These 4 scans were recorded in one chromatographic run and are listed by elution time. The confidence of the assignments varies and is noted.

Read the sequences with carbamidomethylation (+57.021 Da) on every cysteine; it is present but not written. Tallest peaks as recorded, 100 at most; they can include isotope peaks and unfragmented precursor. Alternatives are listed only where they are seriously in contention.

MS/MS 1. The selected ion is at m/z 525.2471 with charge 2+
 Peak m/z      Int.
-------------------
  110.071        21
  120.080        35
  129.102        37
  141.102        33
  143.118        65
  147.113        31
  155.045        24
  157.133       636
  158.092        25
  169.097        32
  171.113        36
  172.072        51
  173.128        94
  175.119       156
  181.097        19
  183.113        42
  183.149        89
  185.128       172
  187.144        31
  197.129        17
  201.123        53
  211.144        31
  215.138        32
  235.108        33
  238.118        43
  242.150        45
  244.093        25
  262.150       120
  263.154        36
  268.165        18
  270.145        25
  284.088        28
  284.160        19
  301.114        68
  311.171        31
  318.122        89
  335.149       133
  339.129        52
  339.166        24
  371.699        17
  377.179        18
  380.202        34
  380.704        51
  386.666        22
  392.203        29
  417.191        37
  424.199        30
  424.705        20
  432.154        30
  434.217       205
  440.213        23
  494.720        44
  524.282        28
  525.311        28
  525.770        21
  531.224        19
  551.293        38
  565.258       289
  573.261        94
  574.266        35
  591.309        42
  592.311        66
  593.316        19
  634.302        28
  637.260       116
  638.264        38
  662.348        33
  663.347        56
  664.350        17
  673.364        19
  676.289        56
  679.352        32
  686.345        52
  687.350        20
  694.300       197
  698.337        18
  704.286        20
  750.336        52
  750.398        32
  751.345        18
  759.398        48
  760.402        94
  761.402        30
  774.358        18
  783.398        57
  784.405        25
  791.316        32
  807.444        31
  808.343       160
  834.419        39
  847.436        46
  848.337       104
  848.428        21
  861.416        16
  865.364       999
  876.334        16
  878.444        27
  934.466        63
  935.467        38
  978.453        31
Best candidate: ALGNEMVCR
How sure: firm, 99%
Close rivals: -
Modifications: only the fixed ones | Elemental formula: C41H72N14O14S2
Peak annotations:
865.36 → y7
157.13 → a2
565.26 → y4
434.22 → y3
694.30 → y5
185.13 → b2
808.34 → y6
175.12 → y1
335.15 → y2
848.34 → y7-NH3
318.12 → y2-NH3
301.11 → internal GNE
143.12 → internal LG-CO
676.29 → y5-H2O
172.07 → internal GN
242.15 → b3
417.19 → y3-NH3
171.11 → internal LG
791.32 → y6-NH3
978.45 → y8
432.15 → internal GNEM
158.09 → y1-NH3
244.09 → internal NE
339.17 → b4-NH3

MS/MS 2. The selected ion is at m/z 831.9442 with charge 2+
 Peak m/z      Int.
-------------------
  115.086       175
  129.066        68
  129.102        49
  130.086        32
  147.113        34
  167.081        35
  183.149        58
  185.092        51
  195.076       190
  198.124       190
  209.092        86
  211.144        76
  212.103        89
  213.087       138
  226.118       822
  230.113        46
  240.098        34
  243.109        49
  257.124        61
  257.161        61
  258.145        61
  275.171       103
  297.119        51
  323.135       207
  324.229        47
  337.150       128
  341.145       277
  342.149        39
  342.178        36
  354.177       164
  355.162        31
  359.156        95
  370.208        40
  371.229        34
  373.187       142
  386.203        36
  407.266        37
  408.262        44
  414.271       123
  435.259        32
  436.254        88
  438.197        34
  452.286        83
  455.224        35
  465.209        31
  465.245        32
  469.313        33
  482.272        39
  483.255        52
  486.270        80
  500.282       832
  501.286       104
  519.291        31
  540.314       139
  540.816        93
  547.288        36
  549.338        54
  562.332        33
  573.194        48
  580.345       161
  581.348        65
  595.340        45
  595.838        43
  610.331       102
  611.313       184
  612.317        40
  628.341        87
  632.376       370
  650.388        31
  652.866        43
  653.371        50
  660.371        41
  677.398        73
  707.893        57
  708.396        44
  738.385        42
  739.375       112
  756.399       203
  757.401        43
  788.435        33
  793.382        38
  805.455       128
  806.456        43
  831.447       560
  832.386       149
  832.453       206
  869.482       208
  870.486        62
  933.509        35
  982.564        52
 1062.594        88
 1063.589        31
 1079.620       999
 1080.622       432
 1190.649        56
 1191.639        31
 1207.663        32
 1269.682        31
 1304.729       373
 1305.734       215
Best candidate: Q[+0.9840]TQPQPLLQQPQQK
How sure: tentative, 50%
Close rivals: QTQ[+0.9840]PQPLLQQPQQK [tentative, 45%]
Peak annotations for the first candidate:
1079.62 → y9
500.28 → y4
226.12 → internal QP
1080.62 → y9 iso1
1304.73 → y11
341.15 → b3-H2O
1305.73 → y11 iso1
869.48 → y7
756.40 → y6
198.12 → internal QP-CO
611.31 → y5-NH3
354.18 → internal QPQ
580.35 → internal PLLQQ
540.31 → y9^2
213.09 → b2-H2O
739.38 → y6-NH3
501.29 → y4 iso1
275.17 → y2
359.16 → b3
540.82 → y9^2 iso1
212.10 → internal TQ-H2O
436.25 → internal PQPL
1062.59 → y9-NH3
628.34 → y5
452.29 → internal QPLL
211.14 → internal PL
677.40 → internal PQPLLQ
581.35 → internal PLLQQ iso1
870.49 → y7 iso1
257.16 → y2-H2O
258.15 → y2-NH3
257.12 → internal QQ
183.15 → internal PL-CO
1190.65 → y10-NH3
549.34 → internal PQPLL
982.56 → y8
483.26 → y4-NH3
653.37 → y11^2 iso1
129.10 → y1-H2O
324.23 → internal PLL
230.11 → internal TQ
757.40 → y6 iso1
652.87 → y11^2
370.21 → internal LQQ
612.32 → y5-NH3 iso1
482.27 → y4-H2O
342.15 → b3-H2O iso1
386.20 → y3-NH3
455.22 → internal TQPQ
147.11 → y1
438.20 → b4-H2O
130.09 → y1-NH3
1063.59 → y9-NH3 iso1

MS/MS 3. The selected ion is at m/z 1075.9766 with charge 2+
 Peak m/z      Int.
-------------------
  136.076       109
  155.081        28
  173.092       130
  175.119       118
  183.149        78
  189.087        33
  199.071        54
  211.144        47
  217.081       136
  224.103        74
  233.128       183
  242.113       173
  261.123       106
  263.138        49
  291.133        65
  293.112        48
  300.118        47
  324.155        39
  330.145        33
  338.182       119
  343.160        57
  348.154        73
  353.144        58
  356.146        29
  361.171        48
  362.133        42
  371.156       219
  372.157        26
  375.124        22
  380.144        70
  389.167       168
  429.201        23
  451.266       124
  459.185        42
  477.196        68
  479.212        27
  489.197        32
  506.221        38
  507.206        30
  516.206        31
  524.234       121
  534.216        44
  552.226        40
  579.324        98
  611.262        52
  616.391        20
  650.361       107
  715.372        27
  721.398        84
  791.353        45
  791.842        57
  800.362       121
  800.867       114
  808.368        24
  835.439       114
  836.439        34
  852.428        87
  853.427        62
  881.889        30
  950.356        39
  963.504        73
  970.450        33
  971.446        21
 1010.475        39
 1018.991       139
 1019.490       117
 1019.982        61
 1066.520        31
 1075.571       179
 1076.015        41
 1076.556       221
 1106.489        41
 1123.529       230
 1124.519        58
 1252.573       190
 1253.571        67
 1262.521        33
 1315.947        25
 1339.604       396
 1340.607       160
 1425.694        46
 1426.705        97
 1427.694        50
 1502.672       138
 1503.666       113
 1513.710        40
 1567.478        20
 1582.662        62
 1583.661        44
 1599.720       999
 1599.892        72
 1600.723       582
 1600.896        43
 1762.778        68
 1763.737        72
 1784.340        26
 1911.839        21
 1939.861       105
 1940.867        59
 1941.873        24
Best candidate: ATSEYPYSECQNAAQIYR
How sure: firm, 99%
Close rivals: -
Modifications: only the fixed ones | Elemental formula: C92H135N25O33S
Peak annotations:
1599.72 → y13
1600.72 → y13 iso1
1339.60 → y11
1123.53 → y9
371.16 → b4-H2O
1252.57 → y10
233.13 → internal YP-CO
242.11 → b3-H2O
389.17 → b4
1340.61 → y11 iso1
1502.67 → y12
217.08 → internal SE
173.09 → b2
451.27 → y3
800.36 → y13^2
524.23 → a5
338.18 → y2
175.12 → y1
800.87 → y13^2 iso1
835.44 → y7
1503.67 → y12 iso1
136.08 → immonium Y
650.36 → y5
261.12 → internal YP
579.32 → y4
721.40 → y6
348.15 → internal PYS
963.50 → y8
380.14 → internal SEY
1762.78 → y14
477.20 → internal SEYP
1253.57 → y10 iso1
199.07 → internal SE-H2O
361.17 → a4
293.11 → internal EY
791.35 → y13-H2O^2
534.22 → b5-H2O
362.13 → internal SEY-H2O
552.23 → b5
836.44 → y7 iso1
330.15 → internal PYS-H2O
189.09 → internal TS
881.89 → y14^2
155.08 → b2-H2O
372.16 → b4-H2O iso1

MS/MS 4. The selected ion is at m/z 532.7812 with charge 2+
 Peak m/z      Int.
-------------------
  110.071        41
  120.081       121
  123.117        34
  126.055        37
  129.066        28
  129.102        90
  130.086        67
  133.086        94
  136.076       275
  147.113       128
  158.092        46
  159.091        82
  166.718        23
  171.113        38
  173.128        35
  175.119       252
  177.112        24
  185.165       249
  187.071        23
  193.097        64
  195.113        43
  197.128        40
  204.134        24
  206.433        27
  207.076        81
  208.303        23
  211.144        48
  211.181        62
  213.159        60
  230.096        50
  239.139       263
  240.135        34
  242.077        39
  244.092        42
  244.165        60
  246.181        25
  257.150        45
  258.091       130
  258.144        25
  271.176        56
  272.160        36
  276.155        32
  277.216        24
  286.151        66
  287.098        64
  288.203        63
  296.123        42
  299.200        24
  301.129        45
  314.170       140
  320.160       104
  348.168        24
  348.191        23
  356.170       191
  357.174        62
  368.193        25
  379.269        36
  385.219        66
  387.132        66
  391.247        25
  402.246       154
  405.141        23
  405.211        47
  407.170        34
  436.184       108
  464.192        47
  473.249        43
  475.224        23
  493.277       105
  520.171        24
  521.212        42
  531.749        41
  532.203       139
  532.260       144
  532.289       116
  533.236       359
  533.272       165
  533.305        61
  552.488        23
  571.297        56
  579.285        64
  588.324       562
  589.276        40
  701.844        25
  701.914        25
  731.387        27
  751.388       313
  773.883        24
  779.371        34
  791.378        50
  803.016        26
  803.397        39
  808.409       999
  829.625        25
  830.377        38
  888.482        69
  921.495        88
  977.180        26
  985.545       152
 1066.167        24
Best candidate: [+42.0106]-TLGYWNIR
How sure: firm, 99%
Close rivals: -
Modifications: acetylation on the N-terminus | Elemental formula: C50H73N13O13
Peak annotations:
808.41 → y6
588.32 → y4
751.39 → y5
136.08 → immonium Y
239.14 → b2-H2O
175.12 → y1
402.25 → y3
314.17 → b3
921.50 → y7
159.09 → immonium W
286.15 → y4-NH3^2
385.22 → y3-NH3
288.20 → y2
271.18 → y2-NH3
571.30 → y4-NH3
791.38 → y6-NH3
464.19 → internal YWN
158.09 → y1-NH3
257.15 → b2
301.13 → internal WN
521.21 → internal GYWN
171.11 → internal LG
407.17 → internal GYW

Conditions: In terms of species, the sample is from Homo sapiens. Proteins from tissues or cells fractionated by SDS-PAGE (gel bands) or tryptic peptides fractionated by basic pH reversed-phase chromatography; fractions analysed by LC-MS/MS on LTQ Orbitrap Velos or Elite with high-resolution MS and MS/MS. Experimental condition: clinical group: histologically normal; time: adult; material: retina; extract: basic reversed-phase peptide fractionation; method: basic reversed-phase fractionation, LTQ Orbitrap Elite; fraction: 24. The method of fragmentation was HCD.